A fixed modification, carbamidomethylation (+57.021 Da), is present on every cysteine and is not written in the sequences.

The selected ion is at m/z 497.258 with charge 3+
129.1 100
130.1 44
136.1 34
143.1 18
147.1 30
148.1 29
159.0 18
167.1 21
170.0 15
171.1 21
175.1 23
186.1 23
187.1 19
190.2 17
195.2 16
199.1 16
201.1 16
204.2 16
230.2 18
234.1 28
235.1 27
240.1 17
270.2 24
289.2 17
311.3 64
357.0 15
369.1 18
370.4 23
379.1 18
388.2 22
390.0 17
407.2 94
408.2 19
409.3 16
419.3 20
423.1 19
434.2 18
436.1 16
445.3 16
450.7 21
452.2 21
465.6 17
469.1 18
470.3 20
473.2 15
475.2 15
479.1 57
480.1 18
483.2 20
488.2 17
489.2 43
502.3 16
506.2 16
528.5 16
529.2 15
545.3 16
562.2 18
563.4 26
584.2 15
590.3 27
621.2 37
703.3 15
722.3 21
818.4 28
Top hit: RIHVDFCQSLSK
Certainty: 0.99
Competing matches: none in contention
Molecular formula: C64H104N20O19S; Calculated monoisotopic mass: 1488.7507 Da; Share of listed intensity explained: 31%; Observed mass: 1488.752 Da
Peak assignments: 129.1 a(1) or y(1)-H2O, 407.2 b(3), 311.3 b(5) 2+, 621.2 b(5), 147.1 y(1), 234.1 y(2), 270.2 b(2), 722.3 y(6), 408.2 b(3) iso1, 562.2 y(5), 434.2 y(4), 204.2 b(3) 2+, 545.3 y(5)-NH3

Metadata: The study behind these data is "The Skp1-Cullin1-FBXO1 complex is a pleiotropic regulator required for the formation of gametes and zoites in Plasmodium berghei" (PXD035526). Organism(s): Plasmodium berghei anka. Fragment m/z values are accurate only to about 0.5.